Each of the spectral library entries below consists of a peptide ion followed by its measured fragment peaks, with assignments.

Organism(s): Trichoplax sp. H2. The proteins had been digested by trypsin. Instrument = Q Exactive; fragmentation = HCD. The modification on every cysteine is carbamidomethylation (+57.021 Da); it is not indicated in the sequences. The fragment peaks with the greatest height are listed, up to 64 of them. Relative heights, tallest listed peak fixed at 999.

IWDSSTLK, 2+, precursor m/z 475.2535
69.071	35	?
70.066	129	?
72.081	131	?
74.061	20	imm(T)
84.045	59	?
84.081	104	imm(K-NH3)
86.097	999	imm(L/I)
86.101	13	?
87.056	13	?
88.040	17	imm(D)
96.754	22	?
96.760	19	?
101.072	13	?
102.055	51	?
105.066	12	?
110.072	39	?
113.108	14	?
115.392	10	?
120.081	102	?
129.102	130	y1-H2O+
130.065	11	?
130.086	53	y1-NH3+
132.081	17	?
133.043	12	?
136.076	51	?
141.102	263	?
143.118	52	?
147.113	113	y1+
157.133	15	?
159.091	61	imm(W)
169.134	35	?
171.113	11	?
173.129	40	?
175.119	32	?
183.112	11	?
185.165	39	?
187.087	35	?
197.128	15	?
200.139	16	?
204.133	13	?
211.109	13	?
241.656	13	?
260.195	37	y2+
261.971	14	?
272.176	81	a2+
276.167	13	?
300.169	35	b2+
373.135	12	?
390.207	34	?
410.194	15	y7-NH3++
482.307	17	?
535.308	47	y5+
650.336	166	y6+
668.249	11	?
836.406	34	y7+
Confidence in the match: confident

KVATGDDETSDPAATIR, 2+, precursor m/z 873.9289
129.093	33	?
129.102	621	?
138.054	32	?
149.849	30	?
152.318	28	?
155.117	63	?
165.712	31	?
175.118	78	y1+
183.148	58	?
211.143	52	b2-NH3+
228.171	52	b2+
251.838	30	?
260.196	43	?
299.206	115	b3+
305.356	31	?
313.188	32	?
324.227	66	?
383.101	31	?
394.870	36	?
452.323	73	?
470.333	892	?
572.304	53	b6+
574.333	38	?
598.424	49	?
615.382	76	?
628.375	999	y6+
687.330	54	b7+
700.338	37	?
728.469	195	?
743.403	53	y7+
830.438	67	y8+
864.916	74	prec-H2O++
865.417	129	prec-NH3++
931.480	47	y9+
1119.478	155	b11+
1347.591	54	y13+
1348.586	67	y13+ isotope
1448.656	42	y14+
1449.645	53	?
1519.681	206	y15+
1788.660	38	?
Confidence in the match: confident

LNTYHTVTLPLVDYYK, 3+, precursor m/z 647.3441
96.759	206	?
101.071	61	?
102.055	136	?
110.072	85	imm(H)
120.081	488	?
126.055	71	?
129.102	474	y1-H2O+
130.086	173	y1-NH3+
136.076	999	imm(Y)
141.102	72	?
143.117	64	?
147.113	377	y1+
155.117	46	?
159.077	50	?
159.092	86	?
169.097	67	?
169.133	81	?
171.077	158	?
173.128	206	?
175.119	59	?
183.112	78	?
183.149	270	?
185.164	171	?
187.107	63	?
187.144	159	?
189.087	59	?
197.129	66	?
200.139	131	a2+
201.123	152	?
211.143	69	?
212.102	60	?
214.118	60	?
215.139	68	?
217.082	76	?
223.108	63	?
228.134	74	b2+
249.160	147	?
250.118	50	?
251.101	541	?
261.155	75	?
261.971	397	?
277.153	64	?
279.097	84	?
283.139	71	?
310.176	225	y2+
380.193	141	?
425.240	141	int(PLVD)
449.238	231	y7++
473.241	79	y3+
526.694	44	?
568.272	61	?
586.319	64	?
588.265	55	y4+
617.301	67	?
635.313	72	?
687.333	143	y5+
715.342	257	?
800.418	63	y6+
831.411	48	?
848.419	65	?
897.465	322	y7+
912.463	56	b8-H2O+
930.464	54	b8+
1015.509	47	?
Confidence in the match: confident

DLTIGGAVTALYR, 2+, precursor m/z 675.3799
96.757	149	?
100.834	42	?
101.071	22	?
110.071	33	?
120.081	77	?
129.102	98	?
130.086	30	?
136.076	82	imm(Y)
143.118	320	?
147.113	70	?
157.133	78	?
159.077	35	?
169.133	45	?
171.113	140	?
173.128	144	?
175.119	147	y1+
183.113	22	?
186.088	23	int(GGA)
187.071	76	?
187.144	302	int(LT-CO)
197.127	62	int(LT-H2O)
199.179	23	?
201.123	484	a2+
215.138	92	int(LT)
217.081	20	?
229.118	363	b2+
242.150	22	?
255.133	22	?
284.160	43	?
286.139	272	?
294.143	33	?
300.155	84	?
302.171	25	a3+
312.155	659	b3-H2O+
329.183	38	int(TIGG)
330.166	348	b3+
338.181	22	y2+
348.188	42	?
354.200	21	?
357.176	187	?
369.174	26	?
397.243	94	?
425.238	127	b4-H2O+
442.266	70	?
449.237	156	?
451.259	23	?
470.261	31	?
482.261	27	b5-H2O+
522.302	30	y4+
548.304	95	?
623.350	116	y5+
695.368	35	?
722.415	114	y6+
793.455	32	y7+
807.435	32	?
809.412	108	?
810.405	32	?
850.474	217	y8+
863.983	31	?
880.449	344	?
907.498	999	y9+
993.522	88	?
1020.582	247	y10+
1121.617	80	?
Confidence in the match: probable

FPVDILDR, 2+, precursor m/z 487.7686
70.066	637	imm(P)
72.081	345	imm(V)
74.060	35	?
75.104	19	?
84.045	46	?
84.081	89	?
86.092	37	?
86.097	999	imm(L/I)
96.754	83	?
96.760	37	?
98.061	26	?
102.055	22	?
104.032	22	?
110.072	37	?
116.070	22	?
120.081	476	imm(F)
121.790	21	?
129.102	136	?
130.086	27	?
136.076	34	?
143.118	44	?
147.112	78	?
159.091	27	?
169.133	198	int(PV-CO)
171.112	24	?
175.119	200	y1+
177.102	48	?
183.148	26	?
187.086	32	?
197.128	149	int(PV)
199.180	174	int(IL-CO)
199.993	23	?
200.140	21	?
201.122	43	?
211.144	33	?
214.921	22	?
215.139	31	?
217.133	116	a2+
227.175	48	int(IL)
244.165	202	?
245.127	101	b2+
258.121	27	?
260.196	39	?
261.971	35	?
272.170	27	?
312.155	40	int(PVD)
322.344	22	?
403.230	31	y3+
414.182	25	?
414.233	130	y7++
452.499	27	?
516.309	122	y4+
620.266	28	?
631.338	182	y5+
730.404	162	y6+
769.383	27	?
827.456	28	y7+
Confidence in the match: confident

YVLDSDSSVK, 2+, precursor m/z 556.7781
84.045	165	?
84.081	255	imm(K-NH3)
86.097	769	imm(L/I)
87.056	73	?
88.039	14	imm(D)
94.491	14	?
96.758	61	?
101.071	88	?
102.055	70	?
110.071	100	?
120.081	203	?
129.102	529	y1-H2O+
130.086	56	y1-NH3+
131.081	61	?
131.118	18	?
133.042	15	?
136.075	875	imm(Y)
141.065	39	?
147.113	126	y1+
159.076	110	?
171.112	22	?
173.128	185	?
175.119	35	?
183.112	16	?
183.149	20	?
185.091	15	?
185.165	68	int(VL-CO)
187.071	50	?
201.123	82	int(LD-CO)
213.159	45	int(VL)
229.118	15	int(LD)
235.144	999	a2+
235.163	15	?
237.135	17	?
240.134	98	?
246.181	19	y2+
258.144	46	?
260.196	36	?
263.139	265	b2+
298.212	49	?
304.163	17	?
333.213	34	y3+
363.186	44	?
379.207	56	?
420.245	87	y4+
425.705	14	?
430.207	22	?
535.272	38	y5+
595.784	15	?
596.299	16	?
603.260	18	?
604.801	65	?
607.328	15	?
622.302	123	y6+
653.321	15	?
680.843	23	?
691.327	15	?
706.346	39	?
737.329	147	y7+
808.405	15	?
832.396	18	y8-H2O+
840.392	19	?
850.413	334	y8+
912.433	17	?
Confidence in the match: confident